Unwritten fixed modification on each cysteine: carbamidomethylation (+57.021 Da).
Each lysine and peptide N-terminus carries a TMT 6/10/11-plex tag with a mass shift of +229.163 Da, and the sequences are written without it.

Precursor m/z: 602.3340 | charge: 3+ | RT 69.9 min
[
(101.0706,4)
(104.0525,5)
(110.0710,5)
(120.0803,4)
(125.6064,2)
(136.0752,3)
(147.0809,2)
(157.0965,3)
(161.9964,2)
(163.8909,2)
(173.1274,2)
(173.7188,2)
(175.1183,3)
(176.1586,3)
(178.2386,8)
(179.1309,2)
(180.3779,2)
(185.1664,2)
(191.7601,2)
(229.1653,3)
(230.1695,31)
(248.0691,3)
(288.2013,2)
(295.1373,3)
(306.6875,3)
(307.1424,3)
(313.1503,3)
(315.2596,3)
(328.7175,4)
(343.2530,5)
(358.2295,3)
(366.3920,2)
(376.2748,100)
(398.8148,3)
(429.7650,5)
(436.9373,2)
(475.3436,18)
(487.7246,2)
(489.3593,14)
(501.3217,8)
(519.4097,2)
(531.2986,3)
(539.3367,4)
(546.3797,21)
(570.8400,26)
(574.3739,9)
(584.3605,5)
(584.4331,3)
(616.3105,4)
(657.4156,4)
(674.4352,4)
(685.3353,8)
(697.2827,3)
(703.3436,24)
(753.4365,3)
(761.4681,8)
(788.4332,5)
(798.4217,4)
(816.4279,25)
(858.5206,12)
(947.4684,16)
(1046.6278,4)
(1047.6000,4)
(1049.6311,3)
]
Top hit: QEESLMPSQAVK
Confidence: very high, 99%
Mass error: -0.3 ppm | Share of listed intensity explained: 64% | Bonds covered: 10 of 11 | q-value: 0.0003 | Protein: EH domain-containing protein 1 (MAP4K2, A0ABI8AQW1) | Organism: Felis catus
Peak labels:
101.0706  Q immonium
104.0525  M immonium
230.1695  tag ion
295.1373  int. PSQ-18
313.1503  int. PSQ
358.2295  b1
376.2748  y1
429.7650  y6(2+)
475.3436  y2
546.3797  y3
616.3105  b3
657.4156  y4-17
674.4352  y4
685.3353  b4-18
703.3436  b4
761.4681  y5
788.4332  a5
798.4217  b5-18
816.4279  b5
858.5206  y6
947.4684  b6

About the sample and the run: This sample is of Felis catus origin. Recorded for this sample: material: kidney cortex. The protease used was trypsin. Recorded on Orbitrap Fusion Lumos.